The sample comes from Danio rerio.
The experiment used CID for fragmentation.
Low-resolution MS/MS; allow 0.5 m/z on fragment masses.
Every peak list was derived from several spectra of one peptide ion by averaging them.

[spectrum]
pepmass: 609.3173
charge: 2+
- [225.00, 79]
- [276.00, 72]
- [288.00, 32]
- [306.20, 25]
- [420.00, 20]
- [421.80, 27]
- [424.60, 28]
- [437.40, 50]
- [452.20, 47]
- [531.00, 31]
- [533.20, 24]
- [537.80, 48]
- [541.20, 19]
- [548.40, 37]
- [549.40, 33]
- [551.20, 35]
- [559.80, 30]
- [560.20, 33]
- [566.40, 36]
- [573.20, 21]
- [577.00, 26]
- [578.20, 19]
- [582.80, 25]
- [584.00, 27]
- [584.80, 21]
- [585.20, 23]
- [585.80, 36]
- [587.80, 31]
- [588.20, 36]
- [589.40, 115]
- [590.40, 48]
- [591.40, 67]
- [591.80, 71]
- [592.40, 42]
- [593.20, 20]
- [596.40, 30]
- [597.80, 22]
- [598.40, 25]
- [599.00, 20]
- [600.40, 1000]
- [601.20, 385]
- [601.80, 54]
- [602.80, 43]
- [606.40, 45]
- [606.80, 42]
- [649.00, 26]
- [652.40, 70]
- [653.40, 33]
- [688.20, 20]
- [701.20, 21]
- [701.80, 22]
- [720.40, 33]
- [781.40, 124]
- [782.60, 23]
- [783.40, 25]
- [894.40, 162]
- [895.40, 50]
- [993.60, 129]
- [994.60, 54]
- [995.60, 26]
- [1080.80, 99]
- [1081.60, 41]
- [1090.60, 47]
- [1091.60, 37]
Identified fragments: {"452.20": "y3 +YNR", "551.20": "y4 +V", "652.40": "y5 +T", "781.40": "y6 +E", "894.40": "y7 +I", "993.60": "y8 +V", "1080.80": "y9 +S", "225.00": "b2 +HS", "437.40": "b4 +VI", "566.40": "b5 +E", "306.20": "b3-H2O", "548.40": "b5-H2O", "600.40": "precursor-H2O++", "653.40": "y5 13C", "782.60": "y6 13C", "895.40": "y7 13C", "994.60": "y8 13C"}
Putative peptide: HSVIETVYNR (confidence 0.99)
Modified residues: none
Theoretical neutral mass: 1216.6200 Da
Matched intensity: 51%
Residues the ladder does not order: Y8-R10